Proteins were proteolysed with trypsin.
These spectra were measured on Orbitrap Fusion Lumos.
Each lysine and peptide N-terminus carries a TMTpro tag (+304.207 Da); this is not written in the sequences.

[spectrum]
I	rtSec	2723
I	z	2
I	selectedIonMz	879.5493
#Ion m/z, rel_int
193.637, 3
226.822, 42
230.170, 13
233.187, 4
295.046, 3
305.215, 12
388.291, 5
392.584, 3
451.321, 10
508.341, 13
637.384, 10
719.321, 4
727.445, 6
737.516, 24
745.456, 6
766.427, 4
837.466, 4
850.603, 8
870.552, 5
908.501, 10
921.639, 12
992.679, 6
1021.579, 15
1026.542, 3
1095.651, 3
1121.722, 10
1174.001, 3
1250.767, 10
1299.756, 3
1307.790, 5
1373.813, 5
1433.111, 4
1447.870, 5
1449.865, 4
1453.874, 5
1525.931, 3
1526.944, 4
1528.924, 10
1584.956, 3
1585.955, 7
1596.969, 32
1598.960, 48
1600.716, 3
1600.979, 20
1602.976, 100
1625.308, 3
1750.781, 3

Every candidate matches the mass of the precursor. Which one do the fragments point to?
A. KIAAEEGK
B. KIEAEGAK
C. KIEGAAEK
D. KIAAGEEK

(A)
Totals of matched b and y ions: 14 for A, 6 for B, 6 for C and 10 for D.

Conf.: confident
Identified fragments:
- 737.516: b1
- 1021.579: y7
- 508.341: y2
- 305.215: whole tag
- 921.639: b3
- 908.501: y6
- 1121.722: b5
- 637.384: y3
- 1250.767: b6
- 451.321: y1
- 850.603: b2
- 992.679: b4
- 870.552: precursor-H2O²⁺
- 1307.790: b7
- 837.466: y5
- 766.427: y4